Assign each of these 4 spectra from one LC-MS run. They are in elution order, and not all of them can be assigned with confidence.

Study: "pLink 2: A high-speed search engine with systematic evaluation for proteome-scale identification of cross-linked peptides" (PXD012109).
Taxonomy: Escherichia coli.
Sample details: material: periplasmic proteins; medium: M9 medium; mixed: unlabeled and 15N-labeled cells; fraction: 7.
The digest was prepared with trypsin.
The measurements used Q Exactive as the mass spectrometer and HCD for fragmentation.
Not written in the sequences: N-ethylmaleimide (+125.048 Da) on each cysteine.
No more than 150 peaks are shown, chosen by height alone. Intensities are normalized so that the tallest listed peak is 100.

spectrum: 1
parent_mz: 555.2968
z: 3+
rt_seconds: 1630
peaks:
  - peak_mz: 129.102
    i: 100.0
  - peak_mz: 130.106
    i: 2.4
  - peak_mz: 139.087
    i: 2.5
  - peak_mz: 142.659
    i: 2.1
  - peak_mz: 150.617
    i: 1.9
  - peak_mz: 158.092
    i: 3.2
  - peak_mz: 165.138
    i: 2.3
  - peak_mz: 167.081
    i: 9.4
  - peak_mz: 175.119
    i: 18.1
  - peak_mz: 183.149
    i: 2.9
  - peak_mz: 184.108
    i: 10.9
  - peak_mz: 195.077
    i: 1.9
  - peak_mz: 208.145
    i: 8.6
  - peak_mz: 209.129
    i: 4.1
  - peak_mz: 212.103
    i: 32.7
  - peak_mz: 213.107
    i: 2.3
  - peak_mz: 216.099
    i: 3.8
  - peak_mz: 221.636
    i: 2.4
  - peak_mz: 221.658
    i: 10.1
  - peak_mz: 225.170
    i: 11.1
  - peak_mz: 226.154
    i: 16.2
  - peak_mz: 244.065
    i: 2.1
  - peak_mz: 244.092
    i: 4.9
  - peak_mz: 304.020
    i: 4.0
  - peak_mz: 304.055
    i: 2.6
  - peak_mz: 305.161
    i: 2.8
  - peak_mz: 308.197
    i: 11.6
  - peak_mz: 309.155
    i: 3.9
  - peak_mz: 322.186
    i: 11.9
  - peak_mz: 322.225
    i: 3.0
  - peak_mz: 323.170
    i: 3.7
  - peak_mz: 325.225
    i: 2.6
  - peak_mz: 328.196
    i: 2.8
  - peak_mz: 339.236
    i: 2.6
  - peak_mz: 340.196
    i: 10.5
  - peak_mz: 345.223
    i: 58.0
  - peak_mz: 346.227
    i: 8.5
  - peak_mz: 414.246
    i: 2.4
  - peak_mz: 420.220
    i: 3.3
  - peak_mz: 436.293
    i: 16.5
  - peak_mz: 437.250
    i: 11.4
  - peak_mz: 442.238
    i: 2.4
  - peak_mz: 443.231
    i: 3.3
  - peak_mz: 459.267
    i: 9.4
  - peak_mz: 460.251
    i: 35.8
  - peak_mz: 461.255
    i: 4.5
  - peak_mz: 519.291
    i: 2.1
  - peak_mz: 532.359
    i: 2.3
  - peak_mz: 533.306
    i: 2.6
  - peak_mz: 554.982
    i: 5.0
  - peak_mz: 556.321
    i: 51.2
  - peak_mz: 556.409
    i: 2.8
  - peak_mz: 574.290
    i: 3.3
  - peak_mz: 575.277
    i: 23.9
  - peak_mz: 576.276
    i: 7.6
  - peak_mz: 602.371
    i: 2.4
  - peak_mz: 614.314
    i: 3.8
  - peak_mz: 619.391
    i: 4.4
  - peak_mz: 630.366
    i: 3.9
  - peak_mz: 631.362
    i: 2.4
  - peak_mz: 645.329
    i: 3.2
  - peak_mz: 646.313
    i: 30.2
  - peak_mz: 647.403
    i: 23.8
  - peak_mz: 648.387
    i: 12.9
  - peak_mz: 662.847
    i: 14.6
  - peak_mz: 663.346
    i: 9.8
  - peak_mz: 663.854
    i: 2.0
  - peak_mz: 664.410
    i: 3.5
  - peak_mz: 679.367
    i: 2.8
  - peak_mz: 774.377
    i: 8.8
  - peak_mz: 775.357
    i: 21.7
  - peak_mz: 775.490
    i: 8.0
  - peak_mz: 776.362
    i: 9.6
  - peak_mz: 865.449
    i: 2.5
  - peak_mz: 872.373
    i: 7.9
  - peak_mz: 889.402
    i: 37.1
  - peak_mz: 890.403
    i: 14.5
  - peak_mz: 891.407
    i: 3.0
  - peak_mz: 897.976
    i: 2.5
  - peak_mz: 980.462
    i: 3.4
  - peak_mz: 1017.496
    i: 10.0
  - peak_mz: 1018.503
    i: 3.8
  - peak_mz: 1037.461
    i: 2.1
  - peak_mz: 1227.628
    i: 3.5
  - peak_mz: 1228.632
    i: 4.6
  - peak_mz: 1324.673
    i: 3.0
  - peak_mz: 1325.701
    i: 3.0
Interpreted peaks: 345.223 y3+, 889.402 y8+, 460.251 y4+, 212.103 int(PN), 646.313 y6+, 575.277 y5+, 775.357 y7+, 175.119 y1+, 436.293 int(PPIK), 226.154 b2+, 662.847 y12++, 890.403 y8+ 13C, 322.186 b3-H2O+, 308.197 int(PPI), 437.250 b4+, 184.108 int(PN-CO), 340.196 b3+, 1017.496 y9+, 663.346 y12++ 13C, 776.362 y7+ 13C, 208.145 b2-H2O+, 346.227 y3+ 13C, 775.490 b7+, 872.373 y8-NH3+, 576.276 y5+ 13C, 244.092 int(NE), 1228.632 y11+ 13C, 461.255 y4+ 13C, 209.129 b2-NH3+, 630.366 b6-NH3+, 309.155 int(PNP), 216.099 int(NE-CO), 1018.503 y9+ 13C, 614.314 y11++, 323.170 b3-NH3+, 1227.628 y11+, 420.220 b4-NH3+, 443.231 y4-NH3+, 158.092 y1-NH3+, 891.407 y8+ 13C2, 1324.673 y12+, 328.196 y3-NH3+, 339.236 int(PIK), 442.238 y4-H2O+, 213.107 int(PN) 13C, 519.291 int(PNPPI), 663.854 y12++ 13C2
Putative peptide: KPNPPIKNEADN[+0.9840]GLR (very strong, 99%)
PTMs: deamidation on N12 | Elemental formula: C71H118N22O24 | Calculated mass: 1662.8689 Da | Intensity explained: 62%

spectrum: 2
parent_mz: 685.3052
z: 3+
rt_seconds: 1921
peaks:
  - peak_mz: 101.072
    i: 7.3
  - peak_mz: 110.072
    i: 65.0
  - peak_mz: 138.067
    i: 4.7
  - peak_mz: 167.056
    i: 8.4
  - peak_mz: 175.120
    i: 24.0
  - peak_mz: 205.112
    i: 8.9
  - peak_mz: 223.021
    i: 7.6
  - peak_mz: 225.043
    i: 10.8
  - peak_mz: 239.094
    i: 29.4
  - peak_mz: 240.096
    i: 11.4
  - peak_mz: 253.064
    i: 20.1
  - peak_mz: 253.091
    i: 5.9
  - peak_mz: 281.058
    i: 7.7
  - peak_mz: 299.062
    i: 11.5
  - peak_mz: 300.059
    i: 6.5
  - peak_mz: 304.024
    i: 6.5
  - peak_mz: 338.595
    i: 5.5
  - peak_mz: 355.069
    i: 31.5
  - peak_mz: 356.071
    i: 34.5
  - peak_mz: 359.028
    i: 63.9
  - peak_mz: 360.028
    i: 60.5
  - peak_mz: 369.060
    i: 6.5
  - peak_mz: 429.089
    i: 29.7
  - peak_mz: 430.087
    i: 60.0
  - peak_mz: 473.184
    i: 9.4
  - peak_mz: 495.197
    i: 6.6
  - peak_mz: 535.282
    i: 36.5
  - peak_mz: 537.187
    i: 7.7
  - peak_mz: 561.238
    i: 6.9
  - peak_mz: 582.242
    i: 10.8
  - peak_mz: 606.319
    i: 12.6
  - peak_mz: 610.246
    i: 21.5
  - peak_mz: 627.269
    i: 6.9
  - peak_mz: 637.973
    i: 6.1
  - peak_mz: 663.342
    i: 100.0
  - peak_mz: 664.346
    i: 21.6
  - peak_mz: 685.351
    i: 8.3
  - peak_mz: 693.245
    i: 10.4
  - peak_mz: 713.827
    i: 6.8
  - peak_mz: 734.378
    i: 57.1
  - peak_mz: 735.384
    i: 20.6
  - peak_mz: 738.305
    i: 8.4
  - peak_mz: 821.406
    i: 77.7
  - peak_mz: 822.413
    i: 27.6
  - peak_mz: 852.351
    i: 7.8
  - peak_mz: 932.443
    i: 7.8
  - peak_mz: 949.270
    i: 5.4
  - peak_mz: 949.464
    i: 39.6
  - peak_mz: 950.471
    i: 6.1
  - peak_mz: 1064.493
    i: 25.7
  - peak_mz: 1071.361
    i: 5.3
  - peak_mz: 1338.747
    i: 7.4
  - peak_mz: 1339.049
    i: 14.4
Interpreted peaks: 663.342 y7+, 821.406 y9+, 110.072 immonium H, 734.378 y8+, 949.464 y10+, 535.282 y5+, 822.413 y9+ 13C, 1064.493 y11+, 175.120 y1+, 664.346 y7+ 13C, 610.246 b4+, 735.384 y8+ 13C, 606.319 y6+, 473.184 b3+, 738.305 b5+, 932.443 y10-NH3+, 852.351 b7+, 101.072 immonium Q, 713.827 y15-NH3++, 495.197 b8++, 950.471 y10+ 13C, 253.091 int(HD)
Putative peptide: CPFHQGGHDQSAGAGTTTR via the M+1 peak (very strong, 99%)
PTMs: only the fixed ones | Elemental formula: C84H125N29O30S | Calculated mass: 2051.8868 Da | Intensity explained: 54%

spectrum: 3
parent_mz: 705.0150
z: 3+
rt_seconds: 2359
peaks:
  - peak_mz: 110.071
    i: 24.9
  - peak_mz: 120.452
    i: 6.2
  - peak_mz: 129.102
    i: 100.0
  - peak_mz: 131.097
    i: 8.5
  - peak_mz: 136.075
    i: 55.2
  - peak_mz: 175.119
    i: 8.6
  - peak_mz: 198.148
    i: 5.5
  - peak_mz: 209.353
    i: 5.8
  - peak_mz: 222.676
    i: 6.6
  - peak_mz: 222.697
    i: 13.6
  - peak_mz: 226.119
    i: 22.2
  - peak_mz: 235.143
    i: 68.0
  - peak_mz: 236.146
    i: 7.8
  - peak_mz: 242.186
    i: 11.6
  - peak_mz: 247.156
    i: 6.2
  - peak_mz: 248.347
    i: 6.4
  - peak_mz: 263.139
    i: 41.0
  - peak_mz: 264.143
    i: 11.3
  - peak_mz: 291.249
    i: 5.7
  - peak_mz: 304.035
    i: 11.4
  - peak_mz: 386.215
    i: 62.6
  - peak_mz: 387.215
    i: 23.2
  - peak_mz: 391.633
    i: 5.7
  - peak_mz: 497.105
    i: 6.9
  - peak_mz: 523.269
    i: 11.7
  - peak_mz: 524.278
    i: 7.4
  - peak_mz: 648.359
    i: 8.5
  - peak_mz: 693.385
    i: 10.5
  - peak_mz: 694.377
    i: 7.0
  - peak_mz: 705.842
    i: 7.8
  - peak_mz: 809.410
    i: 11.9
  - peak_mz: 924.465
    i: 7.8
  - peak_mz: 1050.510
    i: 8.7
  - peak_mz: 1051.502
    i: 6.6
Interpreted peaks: 235.143 a2+, 386.215 y3+, 136.075 immonium Y, 263.139 b2+, 110.071 immonium H, 387.215 y3+ 13C, 226.119 int(PQ), 523.269 y4+, 242.186 int(LK), 264.143 b2+ 13C, 693.385 y6+, 175.119 y1+, 236.146 a2+ 13C, 524.278 y4+ 13C
Putative peptide: VYLKPQWM[+15.9949]QDDGIHPNR (moderate, 75%)

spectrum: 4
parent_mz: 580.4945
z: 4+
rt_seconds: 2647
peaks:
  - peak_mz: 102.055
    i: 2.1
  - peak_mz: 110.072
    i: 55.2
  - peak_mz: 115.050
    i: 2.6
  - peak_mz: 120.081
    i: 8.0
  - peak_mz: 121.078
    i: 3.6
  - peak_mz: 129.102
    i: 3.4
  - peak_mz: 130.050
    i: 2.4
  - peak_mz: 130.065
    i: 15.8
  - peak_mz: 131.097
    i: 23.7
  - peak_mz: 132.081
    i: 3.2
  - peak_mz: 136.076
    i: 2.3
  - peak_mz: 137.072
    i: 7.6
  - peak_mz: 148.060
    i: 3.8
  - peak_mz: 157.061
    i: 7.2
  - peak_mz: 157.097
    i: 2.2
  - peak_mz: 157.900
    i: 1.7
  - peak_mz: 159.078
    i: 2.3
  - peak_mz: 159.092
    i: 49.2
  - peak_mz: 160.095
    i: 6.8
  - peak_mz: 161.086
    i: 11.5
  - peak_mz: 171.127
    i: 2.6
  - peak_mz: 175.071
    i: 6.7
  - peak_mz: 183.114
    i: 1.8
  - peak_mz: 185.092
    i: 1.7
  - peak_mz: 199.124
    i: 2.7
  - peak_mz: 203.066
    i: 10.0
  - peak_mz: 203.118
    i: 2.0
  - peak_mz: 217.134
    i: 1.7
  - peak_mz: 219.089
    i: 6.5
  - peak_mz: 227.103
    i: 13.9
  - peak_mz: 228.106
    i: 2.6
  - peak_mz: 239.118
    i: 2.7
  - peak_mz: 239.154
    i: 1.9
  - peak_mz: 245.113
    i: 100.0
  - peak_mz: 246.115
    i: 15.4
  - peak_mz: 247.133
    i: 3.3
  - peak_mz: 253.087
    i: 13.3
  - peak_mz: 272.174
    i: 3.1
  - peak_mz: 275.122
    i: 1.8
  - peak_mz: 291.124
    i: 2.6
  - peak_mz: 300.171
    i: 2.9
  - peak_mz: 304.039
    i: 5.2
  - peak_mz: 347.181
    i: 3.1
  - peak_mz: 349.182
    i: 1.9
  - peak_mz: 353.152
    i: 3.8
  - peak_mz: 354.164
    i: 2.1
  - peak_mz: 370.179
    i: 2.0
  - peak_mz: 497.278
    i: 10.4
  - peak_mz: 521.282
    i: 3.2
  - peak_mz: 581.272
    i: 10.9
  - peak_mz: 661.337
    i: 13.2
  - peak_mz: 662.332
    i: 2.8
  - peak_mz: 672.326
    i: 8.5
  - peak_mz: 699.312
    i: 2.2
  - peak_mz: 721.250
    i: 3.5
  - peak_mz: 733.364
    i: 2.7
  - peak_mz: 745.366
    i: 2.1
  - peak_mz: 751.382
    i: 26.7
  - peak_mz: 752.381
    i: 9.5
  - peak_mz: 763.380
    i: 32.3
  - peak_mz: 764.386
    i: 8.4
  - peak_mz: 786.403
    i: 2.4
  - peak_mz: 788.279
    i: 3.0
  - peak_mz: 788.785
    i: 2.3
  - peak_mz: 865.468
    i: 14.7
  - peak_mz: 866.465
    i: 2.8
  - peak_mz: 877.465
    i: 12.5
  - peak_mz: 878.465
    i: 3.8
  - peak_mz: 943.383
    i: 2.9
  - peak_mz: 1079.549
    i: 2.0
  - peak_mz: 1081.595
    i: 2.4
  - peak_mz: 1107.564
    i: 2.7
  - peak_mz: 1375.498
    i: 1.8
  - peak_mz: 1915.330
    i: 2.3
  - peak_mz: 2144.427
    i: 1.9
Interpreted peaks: 245.113 y2+, 110.072 immonium H, 159.092 immonium W, 246.115 y2+ 13C, 227.103 y2-H2O+, 203.066 b2+, 120.081 immonium F, 160.095 immonium W 13C, 175.071 a2+, 148.060 y1+, 721.250 b6+, 272.174 int(LW-CO), 788.279 b13++, 300.171 int(LW), 228.106 y2-H2O+ 13C, 130.050 y1-H2O+, 788.785 b13++ 13C, 157.097 int(SP-CO), 102.055 immonium E, 275.122 int(HH), 185.092 int(SP)
Putative peptide: SDEDHHHGDFNM[+15.9949]HLWLSPE (moderate, 75%)